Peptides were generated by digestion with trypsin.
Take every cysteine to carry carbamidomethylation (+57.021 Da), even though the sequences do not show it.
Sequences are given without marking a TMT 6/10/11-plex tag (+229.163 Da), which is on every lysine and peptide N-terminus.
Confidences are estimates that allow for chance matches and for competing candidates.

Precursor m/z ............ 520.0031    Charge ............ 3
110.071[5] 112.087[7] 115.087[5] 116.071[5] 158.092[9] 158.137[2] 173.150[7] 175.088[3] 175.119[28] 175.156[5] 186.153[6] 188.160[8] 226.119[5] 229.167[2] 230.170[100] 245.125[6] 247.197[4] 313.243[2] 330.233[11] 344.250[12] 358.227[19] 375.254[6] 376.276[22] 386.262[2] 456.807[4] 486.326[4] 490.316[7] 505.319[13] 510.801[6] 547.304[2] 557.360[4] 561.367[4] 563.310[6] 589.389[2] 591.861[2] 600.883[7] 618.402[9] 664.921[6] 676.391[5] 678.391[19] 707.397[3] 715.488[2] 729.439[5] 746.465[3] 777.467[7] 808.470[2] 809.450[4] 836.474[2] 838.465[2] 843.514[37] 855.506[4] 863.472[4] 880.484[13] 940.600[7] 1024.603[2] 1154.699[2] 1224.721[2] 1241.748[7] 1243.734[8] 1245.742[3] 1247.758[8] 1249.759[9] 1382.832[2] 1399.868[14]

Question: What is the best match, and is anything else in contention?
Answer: QKPQLEK - confident

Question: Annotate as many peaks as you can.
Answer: 376.276 [y1], 505.319 [y2], 618.402 [y3], 746.465 [y4], 843.514 [y5], 600.883 [y6 2+], 358.227 [b1], 715.488 [b2], 940.600 [b4], 591.861 [b6 2+], 729.439 [y4-NH3], 330.233 [a1], 230.170 [tag ion]

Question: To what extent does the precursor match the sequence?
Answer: Calculation gives m/z 520.0026, hence an error of +1.0 ppm.

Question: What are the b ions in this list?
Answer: b1, b2, b4 and b6.

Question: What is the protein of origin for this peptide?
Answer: Tyrosine-protein kinase SYK (SYK, P43405), residues 150 to 156.